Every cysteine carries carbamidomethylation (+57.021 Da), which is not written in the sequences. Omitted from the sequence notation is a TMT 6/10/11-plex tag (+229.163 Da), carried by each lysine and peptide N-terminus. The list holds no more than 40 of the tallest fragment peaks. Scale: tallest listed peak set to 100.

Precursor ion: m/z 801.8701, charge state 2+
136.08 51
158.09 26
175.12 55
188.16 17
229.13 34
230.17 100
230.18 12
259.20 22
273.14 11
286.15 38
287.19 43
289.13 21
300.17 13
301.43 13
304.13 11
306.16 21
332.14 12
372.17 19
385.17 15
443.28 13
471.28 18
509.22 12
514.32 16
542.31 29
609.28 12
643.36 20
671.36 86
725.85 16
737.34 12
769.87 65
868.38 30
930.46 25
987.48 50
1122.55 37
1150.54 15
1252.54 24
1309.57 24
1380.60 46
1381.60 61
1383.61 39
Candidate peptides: {"GPSAEMQGYM[+15.9949]MR": "very likely"}
Molecular formula: C63[13C]4H108N17[15N]O21S3
Theoretical neutral mass: 1601.7203 Da
Precursor mass error: +3.3 ppm
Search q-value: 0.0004
Protein match: Ras/Rap GTPase-activating protein SynGAP (Syngap1, F6SEU4)
Position in protein: 750-761
Species: Mus musculus
Ion assignments:
136.08	imm(Y)
158.09	y1-17
175.12	y1
230.17	cleaved tag
259.20	a1
287.19	b1
289.13	y2-17
306.16	y2
385.17	int PSAE
443.28	a3
471.28	b3
514.32	a4
542.31	b4
609.28	y5-64
643.36	a5
671.36	b5
737.34	y6-64
769.87	prec-64^2
868.38	y7-64
930.46	b7
987.48	b8
1122.55	a9
1150.54	b9
1252.54	y11-64

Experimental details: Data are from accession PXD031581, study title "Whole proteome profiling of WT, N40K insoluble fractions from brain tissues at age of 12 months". Sample from Mus musculus. Experimental condition: run type: fraction series; material: hippocampus; time: 12 months of age; extract: RIPA-insoluble fraction (8 M urea, 2% SDS); tmt mix: wild type and N40K transgenic; fraction: 34. Cleavage enzyme: trypsin. Mass spectrometer: Q Exactive HF. Fragmentation method: HCD.